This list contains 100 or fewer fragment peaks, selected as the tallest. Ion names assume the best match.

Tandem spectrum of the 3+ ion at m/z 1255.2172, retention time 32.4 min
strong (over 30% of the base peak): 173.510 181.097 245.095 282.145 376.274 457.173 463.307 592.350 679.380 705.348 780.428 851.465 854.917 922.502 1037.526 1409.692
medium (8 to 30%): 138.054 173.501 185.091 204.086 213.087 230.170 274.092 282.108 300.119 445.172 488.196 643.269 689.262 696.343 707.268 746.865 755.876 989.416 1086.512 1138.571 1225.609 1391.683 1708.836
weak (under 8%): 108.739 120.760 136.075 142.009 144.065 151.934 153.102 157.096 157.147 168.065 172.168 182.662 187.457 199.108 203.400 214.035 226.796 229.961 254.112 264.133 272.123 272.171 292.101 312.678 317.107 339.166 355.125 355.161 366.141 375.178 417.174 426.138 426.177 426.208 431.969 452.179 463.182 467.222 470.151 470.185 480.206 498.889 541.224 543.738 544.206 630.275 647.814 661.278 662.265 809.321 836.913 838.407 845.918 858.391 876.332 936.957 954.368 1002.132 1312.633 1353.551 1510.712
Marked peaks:
376.27 → y(1)
463.31 → y(2)
592.35 → y(3)
679.38 → y(4)
780.43 → y(5)
851.47 → y(6)
922.50 → y(7)
1037.53 → y(8)
1138.57 → y(9)
1225.61 → y(10)
1312.63 → y(11)
1409.69 → y(12)
705.35 → y(12) 2+
755.88 → y(13) 2+
1708.84 → y(15)
854.92 → y(15) 2+
317.11 → b(3)
876.33 → b(8)
989.42 → b(9)
647.81 → y(11)-H2O 2+
1391.68 → y(12)-H2O
696.34 → y(12)-H2O 2+
746.87 → y(13)-H2O 2+
845.92 → y(15)-H2O 2+
157.10 → internal-PS-CO
181.10 → internal-TP-H2O
185.09 → internal-PS
199.11 → internal-TP
213.09 → internal-PD
245.10 → internal-PM[+15.9949]
254.11 → internal-PSS-H2O
272.12 → internal-PSS
282.11 → internal-PDS-H2O
300.12 → internal-PDS
457.17 → internal-PM[+15.9949]PD
463.18 → internal-PDSY
488.20 → internal-PSSTD
544.21 → internal-PM[+15.9949]PDS
661.28 → internal-PDSYPT
707.27 → internal-PM[+15.9949]PDSY
136.08 → imm Y
230.17 → tag ion
Putative peptide: SNDSTEQNLSDGTPM[+15.9949]PDSYPTTPSSTDAATSESK[+229.1629]
Confidence in the match: favoured, 65%
Next best: SNDSTEQNLSDGTP[+15.9949]MPDSYPTTPSSTDAATSESK[+229.1629] (outside chance, 15%); SNDSTEQNLSDGTPMP[+15.9949]DSYPTTPSSTDAATSESK[+229.1629] (outside chance, 15%)
Species: Homo sapiens

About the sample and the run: The sample originates from Homo sapiens. Experimental condition: material: pituitary tumour tissue; clinical group: non-functioning pituitary tumour; extract: TiO2 phosphopeptide enrichment; tmt channels: non-invasive/non-recurrent (126), invasive (127, 129), recurrent (130); fraction: bRPLC fraction 12. Proteolysis: trypsin. Instrument: LTQ Orbitrap (fragmentation by HCD).